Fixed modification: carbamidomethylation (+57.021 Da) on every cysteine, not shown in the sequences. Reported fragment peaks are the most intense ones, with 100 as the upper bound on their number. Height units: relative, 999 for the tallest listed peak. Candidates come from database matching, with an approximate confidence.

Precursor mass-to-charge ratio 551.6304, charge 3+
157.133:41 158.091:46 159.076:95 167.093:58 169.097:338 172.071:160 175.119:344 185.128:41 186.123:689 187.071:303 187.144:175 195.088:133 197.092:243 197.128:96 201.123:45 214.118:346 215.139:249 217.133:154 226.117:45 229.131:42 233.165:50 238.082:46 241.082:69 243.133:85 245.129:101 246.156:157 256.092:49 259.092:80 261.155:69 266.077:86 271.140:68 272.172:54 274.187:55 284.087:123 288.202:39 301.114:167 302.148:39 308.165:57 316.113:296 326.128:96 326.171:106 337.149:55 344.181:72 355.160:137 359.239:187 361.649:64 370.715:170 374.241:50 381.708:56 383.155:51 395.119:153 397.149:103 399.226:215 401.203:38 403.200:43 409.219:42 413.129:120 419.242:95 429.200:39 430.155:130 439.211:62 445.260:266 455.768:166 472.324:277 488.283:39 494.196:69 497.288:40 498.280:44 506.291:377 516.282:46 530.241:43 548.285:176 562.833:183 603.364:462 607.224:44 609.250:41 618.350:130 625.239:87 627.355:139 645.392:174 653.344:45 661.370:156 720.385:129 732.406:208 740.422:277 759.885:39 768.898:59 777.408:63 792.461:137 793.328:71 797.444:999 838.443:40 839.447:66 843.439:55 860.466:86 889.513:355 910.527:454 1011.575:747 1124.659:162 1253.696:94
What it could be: {"VNGEEITLGHMIIAR": "99%"}
Modified residues: none
Monoisotopic mass: 1651.8716 Da
Matched intensity: 69%
Bond coverage: 14 of 14
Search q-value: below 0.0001
Observed mass: 1651.869 Da
Residues the ladder does not order: none
Peak assignments: 175.119 -> y1 | 246.156 -> y2 | 359.239 -> y3 | 472.324 -> y4 | 603.364 -> y5 | 740.422 -> y6 | 370.715 -> y6++ | 797.444 -> y7 | 399.226 -> y7++ | 910.527 -> y8 | 455.768 -> y8++ | 1011.575 -> y9 | 506.291 -> y9++ | 1124.659 -> y10 | 562.833 -> y10++ | 1253.696 -> y11 | 627.355 -> y11++ | 720.385 -> y13++ | 777.408 -> y14++ | 214.118 -> b2 | 271.140 -> b3 | 158.091 -> y1-NH3 | 229.131 -> y2-NH3 | 497.288 -> y9-H2O++ | 618.350 -> y11-H2O++ | 768.898 -> y14-NH3++ | 197.092 -> b2-NH3 | 383.155 -> b4-NH3 | 186.123 -> a2 | 157.133 -> int(IA-CO) | 159.076 -> int(GE-CO) | 167.093 -> int(GH-CO) | 172.071 -> int(NG) | 185.128 -> int(IA) | 187.071 -> int(GE) | 187.144 -> int(IT-CO) | 195.088 -> int(GH) | 197.128 -> int(IT-H2O) | 215.139 -> int(IT) | 241.082 -> int(EE-H2O) | 243.133 -> int(EI) | 259.092 -> int(EE) | 301.114 -> int(NGE) | 316.113 -> int(GEE) | 326.128 -> int(GHM) | 326.171 -> int(EIT-H2O) | 344.181 -> int(EIT) | 409.219 -> int(TLGH) | 429.200 -> int(GEEI) | 430.155 -> int(NGEE) | 439.211 -> int(LGHM)
Likely also present: NVPFGTLLNK [z=2] - 261.155 -> y2 | 374.241 -> y3 | 645.392 -> y6 | 792.461 -> y7 | 889.513 -> y8

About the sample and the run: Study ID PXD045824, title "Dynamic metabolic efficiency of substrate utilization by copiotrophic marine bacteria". The study's record names Alteromonas macleodii and Ruegeria pomeroyi DSS-3. Sample details: strain: DSS-3; material: cells; medium: acetate. The proteins were cleaved with trypsin. The instrument was Orbitrap Fusion.